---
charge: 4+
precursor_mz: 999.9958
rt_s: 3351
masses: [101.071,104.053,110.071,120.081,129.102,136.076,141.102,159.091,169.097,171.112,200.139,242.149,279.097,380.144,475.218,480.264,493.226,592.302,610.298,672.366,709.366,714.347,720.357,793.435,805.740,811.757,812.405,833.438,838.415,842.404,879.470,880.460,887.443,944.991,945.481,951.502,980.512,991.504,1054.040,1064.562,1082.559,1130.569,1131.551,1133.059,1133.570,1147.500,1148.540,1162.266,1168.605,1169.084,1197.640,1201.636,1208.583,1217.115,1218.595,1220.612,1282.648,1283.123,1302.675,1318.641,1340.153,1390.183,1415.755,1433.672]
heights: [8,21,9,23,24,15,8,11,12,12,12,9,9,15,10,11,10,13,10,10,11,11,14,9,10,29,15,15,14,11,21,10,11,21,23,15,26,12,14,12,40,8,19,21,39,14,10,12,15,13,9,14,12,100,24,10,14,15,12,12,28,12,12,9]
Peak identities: [(1217.115, "y23^2"), (1082.559, "y20^2"), (1133.570, "y21^2+i"), (811.757, "y23^3"), (1340.153, "y25^2"), (980.512, "y18^2"), (120.081, "imm(F)"), (1133.059, "y21^2"), (104.053, "imm(M)"), (879.470, "y16^2"), (944.991, "y17^2"), (1131.551, "b11-17"), (1168.605, "y22^2"), (951.502, "y8"), (833.438, "b8"), (380.144, "b3"), (136.076, "imm(Y)"), (1054.040, "y19^2"), (1201.636, "y10"), (838.415, "y7"), (1282.648, "y24^2"), (720.357, "b7"), (592.302, "b5"), (169.097, "internal PA"), (1302.675, "y11"), (1318.641, "b13"), (1415.755, "y12"), (171.112, "internal AV"), (480.264, "y4"), (709.366, "y6"), (475.218, "b4-18"), (1148.540, "b11"), (493.226, "b4"), (793.435, "y14^2"), (1433.672, "b14"), (110.071, "imm(H)"), (242.149, "internal GAL"), (279.097, "b2"), (1130.569, "b11-18"), (101.071, "imm(Q)"), (141.102, "internal PA-28")]
Putative IDs: {"YDTLVGALSNNAVDMPATGFAMGDAVITHLIEQTPHAR": 0.99}
Molecular formula: C174H274N48O56S2 | Calculated mass: 3995.9510 Da | Precursor error: +0.8 ppm | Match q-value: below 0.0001 | Source protein: Histidine--tRNA ligase (Amuc_1397, B2UKU8) | Location: 283-320 | Organism: Akkermansia muciniphila | Observed mass: 3995.954 Da

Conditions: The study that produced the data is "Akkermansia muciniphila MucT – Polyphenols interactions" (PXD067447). The sample was prepared from Akkermansia muciniphila ATCC BAA-835. The sample: strain: MucT (ATCC BAA-835); material: cells; medium: basal medium; treatment: vehicle control; time: 21 h. For digestion, trypsin was used. Mass spectrometer: Orbitrap Exploris 480. Fragmentation method: HCD.